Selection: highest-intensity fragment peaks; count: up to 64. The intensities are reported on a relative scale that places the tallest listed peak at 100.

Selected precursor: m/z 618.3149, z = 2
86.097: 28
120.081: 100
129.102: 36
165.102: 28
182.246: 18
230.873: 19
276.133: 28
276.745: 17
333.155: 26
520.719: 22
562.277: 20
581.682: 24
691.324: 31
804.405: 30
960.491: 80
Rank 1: FQGVLESEAQK
How sure: 99%
Other contenders: none
Molecular formula: C54H86N14O19 | Calculated monoisotopic mass: 1234.6194 Da | Error: -3.3 ppm | Cleavages seen: 5 of 10 | Protein match: DNA-directed RNA polymerase III subunit RPC6 (RPC34, P32910) | Protein's organism: Saccharomyces cerevisiae | Precursor neutral mass: 1234.615 Da | Order not fixed by the main ion series: F1-Q2, S7-K11
Annotated peaks:
y5	562.277
y6	691.324
y7	804.405
y9	960.491
b2	276.133
b3	333.155
y1-H2O	129.102
imm L/I	86.097
imm F	120.081

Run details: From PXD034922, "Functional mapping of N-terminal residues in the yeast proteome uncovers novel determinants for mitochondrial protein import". In terms of species, the sample is from Saccharomyces cerevisiae. Sample details: strain: BY4741; material: cells; genotype: NAT3-protein A tagged; treatment: bait Nat3p (NatB); extract: IgG affinity purification of translating ribosomes (sel-TRAP). The peptides result from digestion with trypsin. Spectra were acquired by HCD fragmentation; the instrument was Q Exactive.